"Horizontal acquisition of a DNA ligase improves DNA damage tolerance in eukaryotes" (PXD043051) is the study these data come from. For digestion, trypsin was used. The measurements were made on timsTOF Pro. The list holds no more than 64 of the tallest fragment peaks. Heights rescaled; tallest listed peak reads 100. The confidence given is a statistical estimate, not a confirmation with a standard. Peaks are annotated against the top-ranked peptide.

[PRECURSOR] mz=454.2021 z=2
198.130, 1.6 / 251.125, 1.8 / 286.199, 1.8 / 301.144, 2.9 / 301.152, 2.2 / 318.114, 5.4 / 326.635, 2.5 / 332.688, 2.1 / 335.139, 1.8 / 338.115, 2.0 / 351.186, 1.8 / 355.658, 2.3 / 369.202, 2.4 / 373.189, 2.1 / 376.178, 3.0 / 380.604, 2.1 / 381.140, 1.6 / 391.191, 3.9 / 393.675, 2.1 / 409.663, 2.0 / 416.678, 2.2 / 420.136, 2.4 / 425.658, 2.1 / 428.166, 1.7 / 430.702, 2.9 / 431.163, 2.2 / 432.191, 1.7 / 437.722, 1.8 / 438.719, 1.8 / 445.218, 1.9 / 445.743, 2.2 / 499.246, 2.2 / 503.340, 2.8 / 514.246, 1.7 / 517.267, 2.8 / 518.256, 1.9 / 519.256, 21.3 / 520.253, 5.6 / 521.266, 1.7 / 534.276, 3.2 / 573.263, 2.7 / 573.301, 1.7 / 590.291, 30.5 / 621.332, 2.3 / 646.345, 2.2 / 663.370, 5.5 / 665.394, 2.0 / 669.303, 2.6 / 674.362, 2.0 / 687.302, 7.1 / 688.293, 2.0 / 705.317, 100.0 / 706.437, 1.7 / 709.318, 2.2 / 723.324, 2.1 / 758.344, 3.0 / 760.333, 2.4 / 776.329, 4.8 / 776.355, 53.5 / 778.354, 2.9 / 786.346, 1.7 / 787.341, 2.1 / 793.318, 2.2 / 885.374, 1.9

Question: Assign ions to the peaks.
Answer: 391.191 (y3 +SER), 519.256 (y4 +Q), 590.291 (y5 +A), 705.317 (y6 +D), 776.355 (y7 +A), 318.114 (b3 +MAD), 373.189 (y3-H2O), 251.125 (y4-H2O²⁺), 573.263 (y5-NH3), 687.302 (y6-H2O), 688.293 (y6-NH3), 758.344 (y7-H2O)

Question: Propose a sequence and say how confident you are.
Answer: MADAQSER
Estimated confidence: confident